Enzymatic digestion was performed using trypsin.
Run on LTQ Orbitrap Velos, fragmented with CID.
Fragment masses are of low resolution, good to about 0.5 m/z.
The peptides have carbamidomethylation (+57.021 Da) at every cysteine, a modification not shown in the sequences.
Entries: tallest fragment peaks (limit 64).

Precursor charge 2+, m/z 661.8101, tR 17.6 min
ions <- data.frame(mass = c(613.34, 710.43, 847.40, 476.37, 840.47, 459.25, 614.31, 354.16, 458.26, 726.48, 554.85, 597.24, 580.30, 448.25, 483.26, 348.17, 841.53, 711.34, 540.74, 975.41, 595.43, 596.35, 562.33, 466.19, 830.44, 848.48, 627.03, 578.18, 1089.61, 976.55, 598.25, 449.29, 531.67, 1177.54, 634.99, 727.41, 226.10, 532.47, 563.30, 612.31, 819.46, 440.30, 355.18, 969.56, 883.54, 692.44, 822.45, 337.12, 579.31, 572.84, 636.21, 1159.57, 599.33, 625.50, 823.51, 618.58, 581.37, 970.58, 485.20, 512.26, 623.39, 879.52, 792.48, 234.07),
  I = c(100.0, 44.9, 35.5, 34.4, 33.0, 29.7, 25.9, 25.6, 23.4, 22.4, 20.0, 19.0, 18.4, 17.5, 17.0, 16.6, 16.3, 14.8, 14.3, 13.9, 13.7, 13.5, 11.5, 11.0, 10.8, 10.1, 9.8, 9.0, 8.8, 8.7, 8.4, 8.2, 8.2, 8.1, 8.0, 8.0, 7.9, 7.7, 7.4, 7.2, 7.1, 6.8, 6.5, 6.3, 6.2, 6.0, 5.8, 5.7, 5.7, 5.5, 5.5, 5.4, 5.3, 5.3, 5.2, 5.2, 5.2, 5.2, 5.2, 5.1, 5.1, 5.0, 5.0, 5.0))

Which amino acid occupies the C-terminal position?
The residue is lysine (K).

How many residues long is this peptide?
The peptide has 11 residues.

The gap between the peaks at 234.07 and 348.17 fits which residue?
gap=114.10; residue=asparagine (N); residue mass=114.04

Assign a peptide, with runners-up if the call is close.
  [-17.0265]-QNQENIHQNSK, 99%

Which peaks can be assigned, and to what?
226.10 -> b2; 234.07 -> y2; 337.12 -> b3-NH3; 348.17 -> y3; 354.16 -> b3; 355.18 -> b3 isotope; 458.26 -> y4-H2O; 459.25 -> y4-NH3; 466.19 -> b4-NH3; 476.37 -> y4; 483.26 -> b4; 485.20 -> y8++; 597.24 -> b5; 598.25 -> b5 isotope; 613.34 -> y5; 614.31 -> y5 isotope; 692.44 -> b6-H2O; 710.43 -> b6; 711.34 -> b6 isotope; 726.48 -> y6; 727.41 -> y6 isotope; 819.46 -> a7; 822.45 -> y7-H2O; 830.44 -> b7-NH3; 840.47 -> y7; 841.53 -> y7 isotope; 847.40 -> b7; 848.48 -> b7 isotope; 969.56 -> y8; 975.41 -> b8; 976.55 -> b8 isotope; 1089.61 -> b9; 1159.57 -> b10-NH3

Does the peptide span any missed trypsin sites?
There are none.